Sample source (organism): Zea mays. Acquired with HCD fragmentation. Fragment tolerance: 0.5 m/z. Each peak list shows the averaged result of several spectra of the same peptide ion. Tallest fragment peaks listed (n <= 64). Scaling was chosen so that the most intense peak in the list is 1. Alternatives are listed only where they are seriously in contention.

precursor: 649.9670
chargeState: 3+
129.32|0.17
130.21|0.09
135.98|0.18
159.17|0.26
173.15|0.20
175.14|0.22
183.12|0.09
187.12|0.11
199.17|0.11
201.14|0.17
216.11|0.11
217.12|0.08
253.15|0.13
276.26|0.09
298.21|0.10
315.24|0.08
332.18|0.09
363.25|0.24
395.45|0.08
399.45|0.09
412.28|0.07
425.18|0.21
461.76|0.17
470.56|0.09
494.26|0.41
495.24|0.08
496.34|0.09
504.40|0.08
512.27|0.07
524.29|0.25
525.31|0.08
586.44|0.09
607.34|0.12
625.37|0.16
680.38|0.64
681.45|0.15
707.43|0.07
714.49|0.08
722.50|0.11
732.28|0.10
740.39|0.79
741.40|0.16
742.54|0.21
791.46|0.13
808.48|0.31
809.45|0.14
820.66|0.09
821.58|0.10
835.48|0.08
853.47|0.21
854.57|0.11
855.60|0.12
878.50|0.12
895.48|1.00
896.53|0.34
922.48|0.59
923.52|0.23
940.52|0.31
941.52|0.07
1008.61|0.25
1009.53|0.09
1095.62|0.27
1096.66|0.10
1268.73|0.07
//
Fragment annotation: 895.48 is y7 | 740.39 is b7 | 680.38 is y5 | 922.48 is b9-H2O | 494.26 is y4 | 896.53 is y7 isotope | 940.52 is b9 | 808.48 is y6 | 1095.62 is y9 | 159.17 is W immonium | 1008.61 is y8 | 524.29 is b5 | 363.25 is y3 | 923.52 is b9-H2O isotope | 175.14 is y1 | 425.18 is b4 | 853.47 is b8 | 461.76 is b9-H2O++ | 625.37 is b6 | 741.40 is b7 isotope | 681.45 is y5 isotope | 809.45 is y6 isotope | 253.15 is b2 | 791.46 is y6-NH3 | 878.50 is y7-NH3 or b16-H2O++ | 607.34 is b6-H2O | 854.57 is b8 isotope | 1096.66 is y9 isotope | 276.26 is y2 | 1009.53 is y8 isotope | 495.24 is y4 isotope | 835.48 is b8-H2O | 525.31 is b5 isotope | 941.52 is b9 isotope | 1268.73 is b12
Candidate: HDGDVTDLSISQWMSTR
Est. probability: 99%
Mods: none; Calculated monoisotopic mass: 1946.8792 Da; Intensity explained: 73%; Bonds covered: 14 of 16; Order taken from the database: H1-D2, G3-D4